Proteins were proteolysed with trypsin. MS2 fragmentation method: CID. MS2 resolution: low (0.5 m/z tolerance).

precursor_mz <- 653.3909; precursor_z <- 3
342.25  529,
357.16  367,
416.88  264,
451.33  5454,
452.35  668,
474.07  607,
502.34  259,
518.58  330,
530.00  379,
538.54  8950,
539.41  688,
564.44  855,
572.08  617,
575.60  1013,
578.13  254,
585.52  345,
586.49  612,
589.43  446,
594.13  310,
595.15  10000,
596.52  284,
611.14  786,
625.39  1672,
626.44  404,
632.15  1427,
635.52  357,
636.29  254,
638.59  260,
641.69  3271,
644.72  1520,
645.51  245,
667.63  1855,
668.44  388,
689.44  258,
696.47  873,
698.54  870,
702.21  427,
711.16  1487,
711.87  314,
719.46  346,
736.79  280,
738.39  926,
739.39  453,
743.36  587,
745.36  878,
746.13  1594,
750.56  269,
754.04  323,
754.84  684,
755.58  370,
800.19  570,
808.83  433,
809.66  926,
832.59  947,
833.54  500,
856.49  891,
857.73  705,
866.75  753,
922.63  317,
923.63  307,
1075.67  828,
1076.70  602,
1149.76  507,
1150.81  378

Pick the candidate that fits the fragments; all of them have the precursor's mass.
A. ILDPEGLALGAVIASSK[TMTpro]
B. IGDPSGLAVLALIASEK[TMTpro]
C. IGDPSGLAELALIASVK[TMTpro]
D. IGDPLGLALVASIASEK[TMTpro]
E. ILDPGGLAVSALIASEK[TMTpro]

A

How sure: 0.99
Peaks accounted for: 342.25: b3 | 451.33: y1 | 452.35: y1 M+1 | 538.54: y2 | 539.41: y2 M+1 | 575.60: y9++ or b12++ | 611.14: y10++ | 625.39: y3 or b6 | 632.15: b13++ | 667.63: y11++ or b14++ | 696.47: y4 | 711.16: b15++ | 738.39: b7 | 739.39: b7 M+1 | 745.36: b16-H2O++ | 809.66: y5 | 866.75: y15++ | 922.63: b9